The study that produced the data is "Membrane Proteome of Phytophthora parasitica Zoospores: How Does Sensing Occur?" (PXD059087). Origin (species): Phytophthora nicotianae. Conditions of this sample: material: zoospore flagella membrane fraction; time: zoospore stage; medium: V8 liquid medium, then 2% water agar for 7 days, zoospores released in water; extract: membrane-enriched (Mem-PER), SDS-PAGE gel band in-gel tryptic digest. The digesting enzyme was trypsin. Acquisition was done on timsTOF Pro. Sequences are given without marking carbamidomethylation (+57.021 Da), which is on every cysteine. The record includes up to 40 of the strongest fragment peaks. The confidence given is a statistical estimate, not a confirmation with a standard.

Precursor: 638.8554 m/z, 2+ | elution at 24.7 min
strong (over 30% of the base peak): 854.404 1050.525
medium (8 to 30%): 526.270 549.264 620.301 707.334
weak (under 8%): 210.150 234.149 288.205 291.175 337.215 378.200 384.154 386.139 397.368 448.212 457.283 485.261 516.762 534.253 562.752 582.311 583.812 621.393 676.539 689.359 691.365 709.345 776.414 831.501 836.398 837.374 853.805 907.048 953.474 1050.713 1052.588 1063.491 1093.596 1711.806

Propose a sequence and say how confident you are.
1. IIPVFSAGNSGSK | very strong

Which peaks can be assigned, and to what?
234.149 is y2, 378.200 is y4, 549.264 is y6, 620.301 is y7, 707.334 is y8, 854.404 is y9, 953.474 is y10, 1050.525 is y11, 582.311 is y12²⁺, 836.398 is y9-H2O, 837.374 is y9-NH3, 516.762 is y11-H2O²⁺, 457.283 is int. IPVF

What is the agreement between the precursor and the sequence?
Calculated m/z: 638.8484; error: +10.9 ppm.

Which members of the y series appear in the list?
y2, y4, y6, y7, y8, y9, y10, y11 and y12.

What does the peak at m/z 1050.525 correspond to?
It is y11 at m/z 1050.525: the last 11 residues (PVFSAGNSGSK), charge 1+.